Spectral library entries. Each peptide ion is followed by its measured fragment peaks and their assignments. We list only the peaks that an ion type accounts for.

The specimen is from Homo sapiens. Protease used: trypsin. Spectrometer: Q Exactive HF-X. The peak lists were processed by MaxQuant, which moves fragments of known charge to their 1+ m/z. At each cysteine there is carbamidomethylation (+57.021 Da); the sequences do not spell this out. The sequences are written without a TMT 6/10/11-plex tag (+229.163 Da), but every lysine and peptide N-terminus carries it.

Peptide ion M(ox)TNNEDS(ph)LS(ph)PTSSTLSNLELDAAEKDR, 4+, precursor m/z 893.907
102.055 18 imm(E)
171.113 22 int(PT-CO)
175.119 63 y1+
181.097 13 int(PT-H2O)
187.144 7 int(TL-CO)
197.129 7 int(TL-H2O)
199.108 20 int(PT)
202.083 10 int(SN)
215.139 8 int(TL)
230.171 48 tag ion
258.109 15 int(DAA)
265.059 8 int(S(ph)P)
315.167 7 int(LSN)
377.206 17 b1+
478.253 7 b2+
528.299 11 b3-CH4SO+
592.297 13 b3+
642.341 16 b4-CH4SO+
647.405 14 y3+
706.341 25 b4+
771.385 19 b5-CH4SO+
835.383 26 b5+
847.484 8 y5+
886.413 28 b6-CH4SO+
918.522 100 y6+
950.410 17 b6+
1019.433 18 b7-H3PO4+
1033.549 18 y7+
1132.516 11 b8-H3PO4+
1146.635 31 y8+
1275.678 29 y9+
1299.515 6 b9-H3PO4+
1388.761 18 y10+
1502.806 31 y11+
1571.819 6 y12-H2O+
1589.837 97 y12+
1702.921 43 y13+
1803.970 37 y14+
1891.001 47 y15+
1960.017 10 y16-H2O+
1978.033 66 y16+
2061.070 7 y17-H2O+
2079.077 37 y17+
2158.122 6 y18-H2O+
2176.139 30 y18+
2245.156 19 y19-H3PO4+
How sure: fairly high, 95%

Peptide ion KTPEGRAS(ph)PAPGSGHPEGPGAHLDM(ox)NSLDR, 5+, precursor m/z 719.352
110.071 49 imm(H)
175.119 19 y1+
199.108 4 int(TP)
227.103 4 int(PE)
230.170 7 tag ion
284.124 5 int(PEG)
436.195 9 int(PGSGH)
490.262 4 y4+
509.236 3 int(PEGPGA)
587.428 3 b1+
604.306 2 y5+
687.343 11 y6-CH4SO+
688.476 4 b2+
751.339 3 y6+
802.369 16 y7-CH4SO+
866.367 7 y7+
914.573 4 b4+
915.456 11 y8-CH4SO+
979.452 5 y8+
1052.512 10 y9-CH4SO+
1116.511 4 y9+
1127.695 14 b6+
1170.736 6 a7+
1198.733 3 b7+
1267.753 100 b8-H3PO4+
1277.625 6 y12-CH4SO+
1334.646 15 y13-CH4SO+
1337.735 2 a8+
1364.808 8 b9-H3PO4+
1365.732 4 b8+
1435.844 11 b10-H3PO4+
1505.825 19 a10+
1533.821 18 b10+
1560.741 24 y15-CH4SO+
1624.740 15 y15+
1676.953 3 b13-H3PO4+
1733.973 23 b14-H3PO4+
1756.916 2 b13-H2O+
1813.939 5 b14-H2O+
1831.950 3 b14+
1871.032 18 b15-H3PO4+
1941.011 20 a15+
1969.008 10 b15+
1995.931 10 y20-CH4SO+
2059.928 3 y20+
2097.117 3 b17-H3PO4+
2154.147 3 b18-H3PO4+
2164.018 5 y22-CH4SO+
2195.111 2 b17+
2252.124 2 b18+
2308.218 6 b20-H3PO4+
2379.258 7 b21-H3PO4+
2406.196 3 b20+
How sure: high, 99%

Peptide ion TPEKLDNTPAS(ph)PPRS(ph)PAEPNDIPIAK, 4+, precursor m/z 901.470
112.087 5 imm(R-NH3)
230.170 65 tag ion
303.223 10 a1+
327.130 15 int(PND)
331.218 28 b1+
376.276 23 y1+
447.313 43 y2+
560.397 11 y3+
657.450 100 y4+
770.534 16 y5+
1096.658 11 y8+
1142.683 47 b6+
1256.725 15 b7+
1329.779 11 a8+
1339.764 6 b8-H2O+
1357.774 24 b8+
1594.886 43 b11-H3PO4+
1813.019 21 y15-H3PO4+
1910.995 5 y15+
1945.090 4 b14-H3PO4+
2112.089 5 b15-H3PO4+
2409.219 10 b18-H3PO4+
2735.347 12 b21-H3PO4+
How sure: high, 98%

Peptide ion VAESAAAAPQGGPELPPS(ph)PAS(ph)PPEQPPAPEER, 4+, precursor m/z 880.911
101.071 5 imm(Q)
102.055 4 imm(E)
141.102 4 int(AP-CO)
155.082 4 int(GP)
167.118 3 int(PP-CO)
169.097 6 int(AP)
175.119 14 y1+
195.113 7 int(PP)
198.124 6 int(PQ-CO)
199.108 7 int(PE-CO)
209.092 3 int(PE-H2O)
212.103 3 int(GGP)
226.119 26 int(PQ)
227.103 23 int(PE)
230.170 19 tag ion
266.150 5 int(PPA)
283.140 16 int(PQG)
284.124 8 int(GPE)
301.244 5 a1+
304.162 17 y2+
329.239 11 b1+
340.162 15 int(PQGG)
340.184 11 int(PEL)
341.146 6 int(GGPE)
355.162 7 int(PEQ)
362.111 19 int(PPS(ph))
400.276 7 b2+
452.215 11 int(PPEQ)
513.230 4 y4-NH3+
529.318 13 b3+
530.203 5 int(PPS(ph)PA)
530.257 29 y4+
566.257 13 int(PQGGPE)
598.340 8 b4-H2O+
601.294 5 y5+
616.351 16 b4+
659.392 5 a5+
669.377 18 b5-H2O+
687.388 53 b5+
698.347 29 y6+
730.431 3 a6+
758.425 72 b6+
778.374 5 y7-NH3+
795.400 100 y7+
801.467 4 a7+
829.463 71 b7+
872.505 4 a8+
900.500 69 b8+
906.434 5 y8-NH3+
922.915 5 y17-H3PO4++
1052.504 6 y9+
1125.611 3 b10+
1149.555 18 y10+
1182.632 3 b11+
1239.653 4 b12+
1246.607 64 y11+
1315.631 10 y12-H3PO4+
1483.719 7 y14-H3PO4+
How sure: high, 99%